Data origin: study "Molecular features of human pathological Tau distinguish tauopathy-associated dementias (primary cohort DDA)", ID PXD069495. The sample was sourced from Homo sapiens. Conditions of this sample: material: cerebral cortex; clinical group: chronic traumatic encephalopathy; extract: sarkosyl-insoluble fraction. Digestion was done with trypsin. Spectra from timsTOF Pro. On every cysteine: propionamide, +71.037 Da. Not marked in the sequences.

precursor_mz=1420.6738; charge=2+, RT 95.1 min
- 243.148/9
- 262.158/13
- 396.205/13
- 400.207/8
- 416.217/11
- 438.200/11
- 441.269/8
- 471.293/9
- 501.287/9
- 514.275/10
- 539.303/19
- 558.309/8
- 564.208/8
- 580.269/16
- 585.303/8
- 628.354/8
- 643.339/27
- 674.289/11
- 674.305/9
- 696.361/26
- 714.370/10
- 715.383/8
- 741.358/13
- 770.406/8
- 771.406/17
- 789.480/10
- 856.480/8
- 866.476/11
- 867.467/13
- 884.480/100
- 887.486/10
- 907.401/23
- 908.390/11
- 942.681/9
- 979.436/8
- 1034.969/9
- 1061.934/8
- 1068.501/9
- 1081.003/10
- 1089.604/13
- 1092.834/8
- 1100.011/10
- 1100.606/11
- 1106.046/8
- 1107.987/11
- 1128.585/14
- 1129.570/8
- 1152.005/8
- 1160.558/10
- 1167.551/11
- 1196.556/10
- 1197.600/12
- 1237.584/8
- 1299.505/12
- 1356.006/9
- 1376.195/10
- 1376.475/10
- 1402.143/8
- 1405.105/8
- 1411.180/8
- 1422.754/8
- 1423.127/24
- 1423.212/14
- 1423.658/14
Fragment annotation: 674.289 -> y5, 908.390 -> y7, 416.217 -> b5, 643.339 -> b7, 714.370 -> b8, 771.406 -> b9, 884.480 -> b10, 1128.585 -> b12, 1423.658 -> y12-H2O, 696.361 -> b8-H2O, 866.476 -> b10-H2O, 867.467 -> b10-NH3
Suggested sequence: AVSTGVQAGIPM[+15.9949]PCFTTALSFYDGYR[+0.9840]
Probability: 0.35